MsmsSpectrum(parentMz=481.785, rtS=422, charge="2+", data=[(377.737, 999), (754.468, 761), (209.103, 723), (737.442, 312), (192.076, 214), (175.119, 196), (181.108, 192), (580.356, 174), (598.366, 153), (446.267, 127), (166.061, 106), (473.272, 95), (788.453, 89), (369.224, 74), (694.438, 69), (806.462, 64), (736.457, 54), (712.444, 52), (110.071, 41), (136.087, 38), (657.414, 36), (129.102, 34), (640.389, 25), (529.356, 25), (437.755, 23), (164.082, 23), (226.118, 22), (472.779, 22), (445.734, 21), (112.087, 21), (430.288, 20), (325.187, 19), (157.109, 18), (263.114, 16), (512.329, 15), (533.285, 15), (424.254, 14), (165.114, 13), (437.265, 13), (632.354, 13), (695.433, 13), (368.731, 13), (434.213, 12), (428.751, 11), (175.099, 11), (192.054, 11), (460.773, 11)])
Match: AHPQVVRR
Conf.: near certain, 99%
Close rivals: -
Modifications: none
Bonds covered: 7 of 7
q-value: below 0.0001
Source protein: Polysaccharide deacetylase (Amuc_1500, B2UL49)
Taxon: Akkermansia muciniphila
Residues the ladder does not order: none
Peak assignments: 110.071 = imm H | 112.087 = imm R-NH3 | 157.109 = y1-H2O | 175.119 = y1 | 181.108 = a2 | 209.103 = b2 | 226.118 = int PQ | 325.187 = int PQV | 369.224 = y6-NH3++ | 377.737 = y6++ | 424.254 = int PQVV | 430.288 = y3 | 434.213 = b4 | 437.755 = y7-NH3++ | 446.267 = y7++ | 472.779 = p-H2O++ | 473.272 = p-NH3++ | 512.329 = y4-NH3 | 529.356 = y4 | 533.285 = b5 | 580.356 = int PQVVR | 632.354 = b6 | 640.389 = y5-NH3 | 657.414 = y5 | 737.442 = y6-NH3 | 754.468 = y6 | 788.453 = b7

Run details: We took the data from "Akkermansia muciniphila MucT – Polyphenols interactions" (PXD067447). The analysed material came from Akkermansia muciniphila ATCC BAA-835. Recorded for this sample: strain: MucT (ATCC BAA-835); material: cells; medium: basal medium; treatment: vehicle control; time: 21 h. Proteolytic enzyme: trypsin. Data were collected with HCD fragmentation on Orbitrap Exploris 480.